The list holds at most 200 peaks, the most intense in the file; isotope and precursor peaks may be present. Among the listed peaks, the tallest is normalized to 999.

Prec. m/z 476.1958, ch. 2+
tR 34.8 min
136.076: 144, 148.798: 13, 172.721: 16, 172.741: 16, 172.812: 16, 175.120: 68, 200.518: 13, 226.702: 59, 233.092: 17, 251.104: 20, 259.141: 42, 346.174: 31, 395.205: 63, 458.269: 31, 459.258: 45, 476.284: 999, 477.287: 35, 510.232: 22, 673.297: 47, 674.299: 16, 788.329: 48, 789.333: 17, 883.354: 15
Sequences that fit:
#1 YDYDGYR (almost certain, 99%)
Molecular formula: C43H54N10O15
Monoisotopic mass: 950.3770 Da
Precursor error: +0.0 ppm
Intensity explained: 25%
Cleavages seen: 5 of 6
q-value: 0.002
From protein: Serine/arginine-rich splicing factor 1 (SRSF1, Q07955)
Location: 77-83
Neutral mass: 950.377 Da
Specificity: one end was not made by the enzyme
Order taken from the database: G5-Y6
Fragment assignments:
m/z 136.08: imm. Y
m/z 175.12: y1
m/z 251.10: a2
m/z 395.21: y3
m/z 510.23: y4
m/z 673.30: y5
m/z 674.30: y5 iso1
m/z 788.33: y6
m/z 789.33: y6 iso1

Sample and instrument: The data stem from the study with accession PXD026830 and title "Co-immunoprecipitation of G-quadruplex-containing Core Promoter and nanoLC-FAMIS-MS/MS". The sample material stems from Homo sapiens. Sample conditions: strain: HEK293T; material: nuclear extract; extract: pull-down with biotinylated G4-containing core promoter DNA; treatment: TMPyP4; dose: 20 µM. The proteins had been digested by trypsin. Peptides were fragmented with HCD and the spectra were recorded on Orbitrap Exploris 480.